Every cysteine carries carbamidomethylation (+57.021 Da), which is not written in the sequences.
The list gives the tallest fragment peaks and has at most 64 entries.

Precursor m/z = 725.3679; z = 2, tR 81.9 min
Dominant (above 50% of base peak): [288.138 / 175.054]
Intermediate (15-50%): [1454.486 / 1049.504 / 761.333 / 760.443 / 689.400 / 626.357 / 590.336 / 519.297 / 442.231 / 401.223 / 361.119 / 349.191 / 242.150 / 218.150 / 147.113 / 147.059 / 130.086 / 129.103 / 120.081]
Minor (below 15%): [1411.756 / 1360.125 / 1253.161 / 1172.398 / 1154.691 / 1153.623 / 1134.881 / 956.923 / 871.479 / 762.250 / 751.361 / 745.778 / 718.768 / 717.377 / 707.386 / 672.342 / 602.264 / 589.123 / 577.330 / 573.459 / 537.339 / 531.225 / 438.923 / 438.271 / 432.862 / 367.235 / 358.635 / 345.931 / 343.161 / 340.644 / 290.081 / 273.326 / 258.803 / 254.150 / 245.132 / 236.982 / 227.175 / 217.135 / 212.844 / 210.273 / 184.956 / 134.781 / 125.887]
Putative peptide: [+43.0058]-MLLCEAVAAVMAK
Estimated probability: 99%
Alternatives: nothing close
PTMs: carbamylation on the N-terminus | Monoisotopic mass: 1448.7190 Da | Precursor mass error: +1.6 ppm | Explained intensity: 54% | Cleavages seen: 10 of 12 | Protein match: Arginine--tRNA ligase, cytoplasmic (RARS1, P54136) | Protein positions: 635-647 | Stretches of unproven order: C4-E5, A9-V10
Annotation: 175.05: b1, 288.14: b2, 1049.50: y10, 349.19: y3, 760.44: y8, 147.06: a1, 519.30: y5, 361.12: int. CEA, 590.34: y6, 689.40: y7, 129.10: y1-H2O, 218.15: y2, 401.22: b3, 147.11: y1, 130.09: y1-NH3, 242.15: int. AVA, 761.33: b6, 227.18: int. LL, 871.48: y9-H2O, 290.08: int. CE

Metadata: The sample was taken from Homo sapiens. The sample: clinical group: histologically normal; time: adult; material: CD4+ T cells; extract: basic reversed-phase peptide fractionation; method: basic reversed-phase fractionation, LTQ Orbitrap Elite; fraction: 03. Digestion of the proteins employed trypsin. The peptide ions were fragmented by HCD.